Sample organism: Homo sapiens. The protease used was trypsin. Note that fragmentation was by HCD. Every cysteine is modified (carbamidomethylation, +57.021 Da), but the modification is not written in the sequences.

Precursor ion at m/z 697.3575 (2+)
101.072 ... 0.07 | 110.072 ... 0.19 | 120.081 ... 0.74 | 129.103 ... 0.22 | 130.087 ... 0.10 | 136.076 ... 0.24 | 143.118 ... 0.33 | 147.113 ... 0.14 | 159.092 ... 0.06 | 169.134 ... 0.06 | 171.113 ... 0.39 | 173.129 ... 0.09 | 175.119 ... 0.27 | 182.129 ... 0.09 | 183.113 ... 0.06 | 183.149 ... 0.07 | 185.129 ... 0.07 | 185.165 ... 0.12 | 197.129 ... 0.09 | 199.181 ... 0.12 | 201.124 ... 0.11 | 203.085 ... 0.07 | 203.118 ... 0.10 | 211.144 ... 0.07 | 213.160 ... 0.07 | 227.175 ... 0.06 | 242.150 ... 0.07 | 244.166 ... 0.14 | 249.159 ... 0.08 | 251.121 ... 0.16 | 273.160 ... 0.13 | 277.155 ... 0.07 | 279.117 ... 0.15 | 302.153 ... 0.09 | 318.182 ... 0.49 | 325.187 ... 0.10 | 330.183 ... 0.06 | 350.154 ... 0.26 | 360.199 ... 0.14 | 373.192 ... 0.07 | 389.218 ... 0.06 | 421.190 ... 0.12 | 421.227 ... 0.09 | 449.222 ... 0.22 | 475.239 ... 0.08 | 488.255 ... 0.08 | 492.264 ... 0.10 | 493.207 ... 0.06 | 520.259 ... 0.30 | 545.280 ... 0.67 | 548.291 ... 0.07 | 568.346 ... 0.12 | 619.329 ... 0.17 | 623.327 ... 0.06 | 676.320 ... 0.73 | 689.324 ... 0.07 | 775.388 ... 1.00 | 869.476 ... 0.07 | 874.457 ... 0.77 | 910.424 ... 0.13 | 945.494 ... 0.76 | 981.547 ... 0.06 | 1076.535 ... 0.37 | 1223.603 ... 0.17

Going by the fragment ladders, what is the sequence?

The precursor appears at m/z 697.3575 with charge 2+; its neutral mass is 1392.700 Da.

Starting from water plus a proton (19.018), the y series reads from the C-terminus:
y1 175.119: +156.101 = R
y3 360.199: +185.080 = a gap, perhaps A + N, or G + Q
y4 488.255: +128.056 = Q
y5 545.280: +57.025 = G
y6 676.320: +131.040 = M
y7 775.388: +99.068 = V
y8 874.457: +99.069 = V
y9 945.494: +71.037 = A
y10 1076.535: +131.041 = M
y11 1223.603: +147.068 = F
Difference between MH+ and the last y ion: 170.10 = a gap, perhaps A + V, or G + L/I

The b-ion series, read from the N-terminus, with a start of 1.007 (one proton):
b2 171.113: +170.106 = a gap, perhaps A + V, or G + L/I
b3 318.182: +147.069 = F
b4 449.222: +131.040 = M
b5 520.259: +71.037 = A
b6 619.329: +99.070 = V

These singly charged ions give only part of the sequence: (170.106 Da)FMAVVMGQ(185.080 Da)R.

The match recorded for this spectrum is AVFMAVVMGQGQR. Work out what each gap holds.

Gap 170.106 -> AV (170.106)
Gap 185.080 -> GQ (185.080)
Calculated mass 1392.701 Da; observed 1392.700 Da.

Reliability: confident, 99%
Ions assigned: 175.119: y1; 360.199: y3; 488.255: y4; 545.280: y5; 676.320: y6; 775.388: y7; 874.457: y8; 945.494: y9; 1076.535: y10; 1223.603: y11; 171.113: b2; 318.182: b3; 449.222: b4; 520.259: b5; 619.329: b6; 143.118: a2; 421.227: a4; 492.264: a5; 203.085: int MA; 251.121: int FM-28; 279.117: int FM; 302.153: int MAV; 330.183: int VVM; 350.154: int FMA; 101.072: Imm-Q; 120.081: Imm-F